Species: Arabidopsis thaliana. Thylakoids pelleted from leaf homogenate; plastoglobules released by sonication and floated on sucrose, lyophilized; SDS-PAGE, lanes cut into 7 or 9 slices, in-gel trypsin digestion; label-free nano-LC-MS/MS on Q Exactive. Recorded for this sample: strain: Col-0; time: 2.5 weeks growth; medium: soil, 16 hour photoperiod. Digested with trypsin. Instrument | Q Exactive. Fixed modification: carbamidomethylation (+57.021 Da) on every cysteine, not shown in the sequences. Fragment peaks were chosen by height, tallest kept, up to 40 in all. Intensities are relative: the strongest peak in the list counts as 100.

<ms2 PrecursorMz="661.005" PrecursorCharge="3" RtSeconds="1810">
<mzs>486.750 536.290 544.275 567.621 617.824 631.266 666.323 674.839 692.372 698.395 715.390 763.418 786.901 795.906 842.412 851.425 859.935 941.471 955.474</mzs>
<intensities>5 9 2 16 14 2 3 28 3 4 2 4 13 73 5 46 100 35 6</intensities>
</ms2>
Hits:
1. VYQELNYVQEAQNARR: almost certain
Mods: none
Monoisotopic mass: 1979.9813 Da
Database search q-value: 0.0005
Measured neutral mass: 1979.993 Da
Marked peaks: y14(2+) (859.935), y13(2+) (795.906), y14-NH3(2+) (851.425), y15(2+) (941.471), y11(2+) (674.839), y10(2+) (617.824), y13-H2O(2+) (786.901), y9(2+) (536.290), y8-NH3 (955.474), y8(2+) (486.750), y11-NH3(2+) (666.323), y6 (715.390)